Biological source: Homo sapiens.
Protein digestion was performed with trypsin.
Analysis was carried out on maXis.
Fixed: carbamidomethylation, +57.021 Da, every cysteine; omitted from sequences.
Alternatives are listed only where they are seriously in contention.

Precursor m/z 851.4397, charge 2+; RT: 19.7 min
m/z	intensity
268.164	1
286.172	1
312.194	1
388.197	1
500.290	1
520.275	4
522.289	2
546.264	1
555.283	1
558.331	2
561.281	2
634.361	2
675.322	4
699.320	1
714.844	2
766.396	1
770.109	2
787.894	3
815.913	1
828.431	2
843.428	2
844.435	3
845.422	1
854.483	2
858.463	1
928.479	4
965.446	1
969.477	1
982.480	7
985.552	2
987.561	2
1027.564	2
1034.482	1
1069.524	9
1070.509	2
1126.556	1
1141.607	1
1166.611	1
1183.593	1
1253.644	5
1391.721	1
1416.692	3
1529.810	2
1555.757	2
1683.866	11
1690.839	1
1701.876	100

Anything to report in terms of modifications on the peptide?
No reportable modification.

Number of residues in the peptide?
Its length is 15 residues.

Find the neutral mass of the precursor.
1700.865 Da, from (m/z − 1.00728) × 2.

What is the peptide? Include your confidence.
ATLYALSHAVNNYHK 0.99

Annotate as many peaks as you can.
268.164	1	b(3)-H2O
286.172	1	b(3)
312.194	1	unknown
388.197	1	unknown
500.290	1	unknown
520.275	4	b(5)
522.289	2	unknown
546.264	1	unknown
555.283	1	unknown
558.331	2	unknown
561.281	2	y(4)
634.361	2	unknown
675.322	4	y(5)
699.320	1	unknown
714.844	2	unknown
766.396	1	unknown
770.109	2	unknown
787.894	3	unknown
815.913	1	y(14)++
828.431	2	unknown
843.428	2	unknown
844.435	3	unknown
845.422	1	y(7)
854.483	2	unknown
858.463	1	unknown
928.479	4	b(9)
965.446	1	y(8)-NH3
969.477	1	unknown
982.480	7	y(8)
985.552	2	unknown
987.561	2	unknown
1027.564	2	b(10)
1034.482	1	unknown
1069.524	9	y(9)
1070.509	2	unknown
1126.556	1	unknown
1141.607	1	b(11)
1166.611	1	unknown
1183.593	1	unknown
1253.644	5	y(11)
1391.721	1	unknown
1416.692	3	y(12)
1529.810	2	y(13)
1555.757	2	b(14)
1683.866	11	unknown
1690.839	1	unknown
1701.876	100	p